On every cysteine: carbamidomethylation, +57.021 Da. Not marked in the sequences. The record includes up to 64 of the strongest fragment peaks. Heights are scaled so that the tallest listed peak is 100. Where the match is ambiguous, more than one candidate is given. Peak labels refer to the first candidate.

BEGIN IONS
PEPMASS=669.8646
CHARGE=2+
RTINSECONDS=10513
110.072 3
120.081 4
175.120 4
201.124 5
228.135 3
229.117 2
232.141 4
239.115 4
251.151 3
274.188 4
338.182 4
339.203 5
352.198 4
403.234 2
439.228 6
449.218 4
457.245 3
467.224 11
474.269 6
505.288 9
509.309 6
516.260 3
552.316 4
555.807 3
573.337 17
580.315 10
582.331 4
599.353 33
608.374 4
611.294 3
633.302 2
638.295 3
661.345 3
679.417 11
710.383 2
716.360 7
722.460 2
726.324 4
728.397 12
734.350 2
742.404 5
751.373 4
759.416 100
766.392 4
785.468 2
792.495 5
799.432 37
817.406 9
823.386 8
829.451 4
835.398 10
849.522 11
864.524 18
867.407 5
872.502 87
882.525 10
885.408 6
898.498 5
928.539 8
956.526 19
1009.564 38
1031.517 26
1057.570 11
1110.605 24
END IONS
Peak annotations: y(1) 175.12, y(2) 232.14, y(4) 474.27, y(5) 573.34, y(6) 759.42, y(7) 872.50, y(8) 1009.56, y(8)++ 505.29, y(9) 1110.61, y(9)++ 555.81, b(2) 229.12, b(4) 467.22, b(5) 580.32, b(6) 766.39, y(4)-NH3 457.25, b(4)-H2O 449.22, a(2) 201.12, a(4) 439.23, a(5) 552.32, p-NH3++ 661.35, int TH 239.12, int HL 251.15, int ITH 352.20, immonium H 110.07
Proposed sequence: DITHLWVLEGR
Confidence: very high, 99%
PTMs: none
Chemical formula: C61H95N17O17
Theoretical neutral mass: 1337.7092 Da
Matched intensity: 53%
Precursor neutral mass: 1337.715 Da
Residues the ladder does not order: D1-I2, L8-E9
Apparently also in the isolation window: LGFEDVIAEPVTTHSFDK [z=3] - y(5) 633.30, y(6) 734.35, y(7) 835.40, y(9) 1031.52

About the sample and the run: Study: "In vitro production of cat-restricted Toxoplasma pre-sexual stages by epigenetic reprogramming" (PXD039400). Organisms in this study: Homo sapiens and Toxoplasma gondii RH. Sample details: strain: RH AP2XII-1 mAID / AP2XI-2 mAID; material: infected human foreskin fibroblast cells; genotype: AP2XII-1 and AP2XI-2 conditional double knockdown (auxin-inducible degron); treatment: indole-3-acetic acid (AP2 depletion); time: 48 h; medium: DMEM with 10% fetal bovine serum. enzyme=trypsin. The data come from Q Exactive HF.